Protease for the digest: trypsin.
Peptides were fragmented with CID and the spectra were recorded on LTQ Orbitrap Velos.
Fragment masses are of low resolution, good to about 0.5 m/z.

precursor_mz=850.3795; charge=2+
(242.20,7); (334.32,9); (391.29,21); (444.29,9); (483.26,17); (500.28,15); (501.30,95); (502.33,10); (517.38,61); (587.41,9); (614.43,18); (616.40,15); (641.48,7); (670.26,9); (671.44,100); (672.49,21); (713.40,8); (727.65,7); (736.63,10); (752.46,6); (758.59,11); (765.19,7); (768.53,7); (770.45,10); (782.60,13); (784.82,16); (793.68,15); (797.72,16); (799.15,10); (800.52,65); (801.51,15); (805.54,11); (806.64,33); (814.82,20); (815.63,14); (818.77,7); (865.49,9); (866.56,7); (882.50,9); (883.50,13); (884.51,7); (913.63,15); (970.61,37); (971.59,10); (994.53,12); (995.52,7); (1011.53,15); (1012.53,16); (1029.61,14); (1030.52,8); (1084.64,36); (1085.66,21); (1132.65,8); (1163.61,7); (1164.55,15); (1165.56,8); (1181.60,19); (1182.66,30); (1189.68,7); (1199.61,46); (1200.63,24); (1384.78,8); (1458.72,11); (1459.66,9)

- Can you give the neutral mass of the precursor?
  1698.744 Da, i.e. (m/z − 1.00728) × 2.

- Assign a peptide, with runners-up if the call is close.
  GGGGSGQDNGLEGLGSDGR(+10.01)
Probability correct: 99%

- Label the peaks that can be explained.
  y7 671.44 | y5 or b7 501.30 | y8 800.52 | y12 1199.61 | y10 970.61 | y11 1084.64 | y12-NH3 or b14-NH3 1182.66 | y12 M+1 1200.63 | y7 M+1 672.49 | y11 M+1 1085.66 | b14-H2O or y12-H2O 1181.60 | y6 614.43 | b7-H2O 483.26 | b12-NH3 1012.53 | y9 913.63 | y8 M+1 801.51 | b12-H2O 1011.53 | y17++ 793.68 | b8 616.40 | b12 1029.61 | b11-NH3 883.50 | b17 1458.72 | b10-NH3 770.45 | y10 M+1 971.59 | y15++ 736.63 | b17 M+1 1459.66 | y4 444.29 | b11-H2O 882.50 | b9-NH3 713.40 | y14 1384.78 | b12 M+1 1030.52 | y15-H2O++ 727.65 | b11-NH3 M+1 884.51 | y2 242.20 | y16++ 765.19

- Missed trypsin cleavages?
  No, none.